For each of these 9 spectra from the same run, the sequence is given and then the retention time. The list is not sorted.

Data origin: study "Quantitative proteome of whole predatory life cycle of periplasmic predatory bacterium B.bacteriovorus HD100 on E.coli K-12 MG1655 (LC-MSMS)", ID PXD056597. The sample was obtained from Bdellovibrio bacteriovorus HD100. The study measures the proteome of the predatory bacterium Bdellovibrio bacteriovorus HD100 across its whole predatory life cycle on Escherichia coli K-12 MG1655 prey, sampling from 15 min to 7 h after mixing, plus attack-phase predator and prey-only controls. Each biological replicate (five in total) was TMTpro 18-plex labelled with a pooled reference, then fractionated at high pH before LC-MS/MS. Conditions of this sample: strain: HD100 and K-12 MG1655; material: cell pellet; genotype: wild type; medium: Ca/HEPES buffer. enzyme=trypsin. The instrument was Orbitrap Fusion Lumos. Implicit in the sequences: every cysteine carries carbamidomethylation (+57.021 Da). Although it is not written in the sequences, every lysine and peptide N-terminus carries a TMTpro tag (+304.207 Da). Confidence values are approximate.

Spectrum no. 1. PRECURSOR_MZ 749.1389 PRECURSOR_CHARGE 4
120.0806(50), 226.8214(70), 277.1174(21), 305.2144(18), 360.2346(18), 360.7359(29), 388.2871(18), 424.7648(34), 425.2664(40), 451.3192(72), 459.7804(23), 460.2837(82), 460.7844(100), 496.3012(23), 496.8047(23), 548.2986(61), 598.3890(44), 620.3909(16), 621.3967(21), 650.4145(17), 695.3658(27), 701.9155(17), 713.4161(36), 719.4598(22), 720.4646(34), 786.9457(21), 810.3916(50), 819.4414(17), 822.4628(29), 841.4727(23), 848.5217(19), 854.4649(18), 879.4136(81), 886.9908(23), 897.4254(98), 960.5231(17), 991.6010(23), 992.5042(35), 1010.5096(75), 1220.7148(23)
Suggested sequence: AGDFDSLFEASM(ox)KEQDFK (very strong, 99%)
Annotated peaks: 451.32 y1, 598.39 y2, 713.42 y3, 841.47 y4, 701.92 y6^2+, 854.46 y9^2+, 548.30 b3, 695.37 b4, 810.39 b5, 897.43 b6, 1010.51 b7, 822.46 y9-CH4SO^2+, 879.41 b6-H2O, 277.12 FE internal, 120.08 immonium F, 305.21 cleaved tag
RT: 81.9 min

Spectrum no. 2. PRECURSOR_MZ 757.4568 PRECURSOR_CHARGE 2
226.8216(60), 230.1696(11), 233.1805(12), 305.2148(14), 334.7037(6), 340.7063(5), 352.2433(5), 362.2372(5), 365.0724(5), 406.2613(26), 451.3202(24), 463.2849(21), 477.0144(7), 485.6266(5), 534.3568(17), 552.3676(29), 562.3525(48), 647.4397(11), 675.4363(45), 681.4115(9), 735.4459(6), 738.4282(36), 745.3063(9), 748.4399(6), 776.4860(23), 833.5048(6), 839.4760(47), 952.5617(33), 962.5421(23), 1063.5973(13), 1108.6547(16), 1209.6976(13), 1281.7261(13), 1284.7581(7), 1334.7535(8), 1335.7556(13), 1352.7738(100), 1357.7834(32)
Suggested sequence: TGVITGETK (very strong, 99%)
Annotated peaks: 451.32 y1, 552.37 y2, 681.41 y3, 738.43 y4, 839.48 y5, 952.56 y6, 1108.65 y8, 406.26 b1, 463.28 b2, 562.35 b3, 675.44 b4, 776.49 b5, 833.50 b6, 962.54 b7, 1063.60 b8, 534.36 a3, 647.44 a4, 305.21 cleaved tag
RT: 50.5 min

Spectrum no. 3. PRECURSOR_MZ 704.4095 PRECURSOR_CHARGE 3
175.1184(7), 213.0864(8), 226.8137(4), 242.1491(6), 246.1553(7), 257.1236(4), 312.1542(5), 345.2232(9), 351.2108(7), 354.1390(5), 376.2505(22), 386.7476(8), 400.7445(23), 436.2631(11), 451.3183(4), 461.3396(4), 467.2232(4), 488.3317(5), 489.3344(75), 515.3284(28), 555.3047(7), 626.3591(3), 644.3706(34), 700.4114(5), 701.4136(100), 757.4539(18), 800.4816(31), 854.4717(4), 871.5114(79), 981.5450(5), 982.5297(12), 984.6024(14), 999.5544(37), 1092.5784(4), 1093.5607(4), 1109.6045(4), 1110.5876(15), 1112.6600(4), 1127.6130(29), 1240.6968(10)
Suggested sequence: AIPDVALQQNIEGLVAR (very strong, 99%)
Annotated peaks: 175.12 y1, 246.16 y2, 345.22 y3, 515.33 y5, 644.37 y6, 757.45 y7, 999.55 y9, 1127.61 y10, 1240.70 y11, 376.25 b1, 489.33 b2, 701.41 b4, 800.48 b5, 871.51 b6, 984.60 b7, 1112.66 b8, 626.36 y6-H2O, 854.47 y8-NH3, 981.55 y9-H2O, 982.53 y9-NH3, 1109.60 y10-H2O, 1110.59 y10-NH3, 555.30 y10-H2O^2+, 461.34 a2, 213.09 PD internal, 242.15 LQ internal, 257.12 QQ internal, 312.15 PDV internal
RT: 84.7 min

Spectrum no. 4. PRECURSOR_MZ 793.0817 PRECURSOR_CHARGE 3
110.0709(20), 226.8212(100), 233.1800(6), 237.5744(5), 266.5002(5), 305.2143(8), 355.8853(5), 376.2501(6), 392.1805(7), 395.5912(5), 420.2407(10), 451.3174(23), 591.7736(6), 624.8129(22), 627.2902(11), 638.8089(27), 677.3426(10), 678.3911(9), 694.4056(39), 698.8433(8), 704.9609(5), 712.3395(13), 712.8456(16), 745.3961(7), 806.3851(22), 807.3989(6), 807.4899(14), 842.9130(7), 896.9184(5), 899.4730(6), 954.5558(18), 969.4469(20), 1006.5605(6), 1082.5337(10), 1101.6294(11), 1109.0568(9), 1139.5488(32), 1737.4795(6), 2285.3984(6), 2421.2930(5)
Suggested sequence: DQEEYLGHFFLGGEK (very strong, 99%)
Annotated peaks: 451.32 y1, 694.41 y4, 807.49 y5, 954.56 y6, 1101.63 y7, 420.24 b1, 677.34 b3, 806.39 b4, 969.45 b5, 1082.53 b6, 1139.55 b7, 638.81 b8^2+, 712.34 b9^2+, 110.07 immonium H, 305.21 cleaved tag, 712.85 b9^2+ isotope
RT: 80.7 min

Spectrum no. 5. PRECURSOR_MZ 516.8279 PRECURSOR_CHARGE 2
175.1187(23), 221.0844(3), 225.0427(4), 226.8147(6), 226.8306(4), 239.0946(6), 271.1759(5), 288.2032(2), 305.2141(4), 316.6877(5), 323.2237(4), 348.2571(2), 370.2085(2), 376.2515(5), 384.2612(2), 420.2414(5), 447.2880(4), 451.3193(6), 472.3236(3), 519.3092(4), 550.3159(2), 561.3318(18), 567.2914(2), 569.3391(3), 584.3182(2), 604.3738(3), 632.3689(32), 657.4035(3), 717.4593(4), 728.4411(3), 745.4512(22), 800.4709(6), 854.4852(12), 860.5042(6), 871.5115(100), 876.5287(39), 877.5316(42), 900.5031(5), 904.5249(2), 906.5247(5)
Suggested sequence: AANALIR (very strong, 99%)
Annotated peaks: 175.12 y1, 288.20 y2, 472.32 y4, 657.40 y6, 376.25 b1, 447.29 b2, 561.33 b3, 632.37 b4, 745.45 b5, 271.18 y2-NH3, 384.26 y3-NH3, 569.34 y5-NH3, 348.26 a1, 604.37 a4, 717.46 a5, 370.21 ANAL internal, 305.21 cleaved tag
RT: 48.3 min

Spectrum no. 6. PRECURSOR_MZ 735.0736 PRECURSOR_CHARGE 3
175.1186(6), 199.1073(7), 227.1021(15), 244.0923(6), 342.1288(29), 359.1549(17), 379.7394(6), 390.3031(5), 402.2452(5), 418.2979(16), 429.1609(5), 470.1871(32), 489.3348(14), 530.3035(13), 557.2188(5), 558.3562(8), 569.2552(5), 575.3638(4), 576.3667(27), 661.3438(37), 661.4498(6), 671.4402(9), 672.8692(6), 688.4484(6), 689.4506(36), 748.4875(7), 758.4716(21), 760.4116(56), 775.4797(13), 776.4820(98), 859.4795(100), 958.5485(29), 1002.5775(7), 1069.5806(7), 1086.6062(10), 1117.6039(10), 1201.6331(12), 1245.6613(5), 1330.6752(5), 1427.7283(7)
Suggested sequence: IASLSPEDQVVVMQNLR (very strong, 99%)
Annotated peaks: 175.12 y1, 402.25 y3, 530.30 y4, 661.34 y5, 760.41 y6, 859.48 y7, 958.55 y8, 1086.61 y9, 1201.63 y10, 1330.68 y11, 1427.73 y12, 418.30 b1, 489.33 b2, 576.37 b3, 689.45 b4, 776.48 b5, 1002.58 b7, 1117.60 b8, 1245.66 b9, 1069.58 y9-NH3, 558.36 b3-H2O, 671.44 b4-H2O, 758.47 b5-H2O, 390.30 a1, 748.49 a5, 199.11 PE-CO internal, 227.10 PE internal, 244.09 DQ internal, 342.13 PED internal, 429.16 SPED internal, 470.19 PEDQ internal, 569.26 PEDQV internal
RT: 81.5 min

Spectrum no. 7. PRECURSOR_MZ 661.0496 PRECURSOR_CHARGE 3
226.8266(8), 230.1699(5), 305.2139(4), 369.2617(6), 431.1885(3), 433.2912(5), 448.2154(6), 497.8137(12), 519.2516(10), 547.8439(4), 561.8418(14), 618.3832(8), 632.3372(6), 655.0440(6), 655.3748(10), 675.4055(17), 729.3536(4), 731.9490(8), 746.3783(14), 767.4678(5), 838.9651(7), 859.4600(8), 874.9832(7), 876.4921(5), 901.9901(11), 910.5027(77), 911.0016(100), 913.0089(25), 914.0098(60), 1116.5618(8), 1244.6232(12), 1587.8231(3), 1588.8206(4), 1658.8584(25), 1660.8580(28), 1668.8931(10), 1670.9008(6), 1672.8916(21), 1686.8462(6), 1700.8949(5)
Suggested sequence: KQEQINLASGER (very strong, 99%)
Annotated peaks: 448.22 y4, 519.25 y5, 632.34 y6, 746.38 y7, 859.46 y8, 1116.56 y10, 1244.62 y11, 369.26 b1^2+, 433.29 b2^2+, 497.81 b3^2+, 561.84 b4^2+, 618.38 b5^2+, 675.41 b6^2+, 731.95 b7^2+, 767.47 b8^2+, 431.19 y4-NH3, 729.35 y7-NH3, 655.04 precursor-H2O^3+, 655.37 precursor-NH3^3+, 305.21 cleaved tag
RT: 45.7 min

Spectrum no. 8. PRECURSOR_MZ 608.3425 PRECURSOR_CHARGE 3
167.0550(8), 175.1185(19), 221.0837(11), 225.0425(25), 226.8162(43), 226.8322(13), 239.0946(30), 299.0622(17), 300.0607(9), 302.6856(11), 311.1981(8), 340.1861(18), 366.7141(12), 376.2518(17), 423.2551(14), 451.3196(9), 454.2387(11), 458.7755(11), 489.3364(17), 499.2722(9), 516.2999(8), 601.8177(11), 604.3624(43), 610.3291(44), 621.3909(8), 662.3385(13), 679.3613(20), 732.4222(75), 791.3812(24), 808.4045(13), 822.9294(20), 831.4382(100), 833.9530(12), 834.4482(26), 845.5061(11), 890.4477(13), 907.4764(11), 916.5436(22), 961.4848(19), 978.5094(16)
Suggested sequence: ALDQLAVEYAGGRR (very strong, 99%)
Annotated peaks: 175.12 y1, 516.30 y5, 679.36 y6, 340.19 y6^2+, 808.40 y7, 907.48 y8, 454.24 y8^2+, 978.51 y9, 610.33 y11^2+, 376.25 b1, 489.34 b2, 604.36 b3, 732.42 b4, 845.51 b5, 916.54 b6, 499.27 y5-NH3, 662.34 y6-NH3, 791.38 y7-NH3, 890.45 y8-NH3, 961.48 y9-NH3, 601.82 y11-NH3^2+
RT: 68.1 min

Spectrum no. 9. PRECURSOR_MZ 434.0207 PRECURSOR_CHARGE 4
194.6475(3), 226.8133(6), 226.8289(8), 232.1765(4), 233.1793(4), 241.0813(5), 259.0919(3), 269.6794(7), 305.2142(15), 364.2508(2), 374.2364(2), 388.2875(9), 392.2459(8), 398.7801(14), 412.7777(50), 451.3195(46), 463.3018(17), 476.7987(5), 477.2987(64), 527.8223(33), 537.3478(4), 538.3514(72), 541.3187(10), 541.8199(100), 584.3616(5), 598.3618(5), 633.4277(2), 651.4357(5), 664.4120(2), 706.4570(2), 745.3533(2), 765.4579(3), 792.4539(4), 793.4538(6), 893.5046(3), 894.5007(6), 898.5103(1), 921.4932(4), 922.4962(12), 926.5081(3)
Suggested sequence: SKEELSK (strong, 95%)
Annotated peaks: 451.32 y1, 538.35 y2, 269.68 y2^2+, 651.44 y3, 392.25 b1, 412.78 b2^2+, 477.30 b3^2+, 541.82 b4^2+, 598.36 b5^2+, 633.43 y3-H2O, 364.25 a1, 241.08 EE-H2O internal, 259.09 EE internal, 305.21 cleaved tag
RT: 44.9 min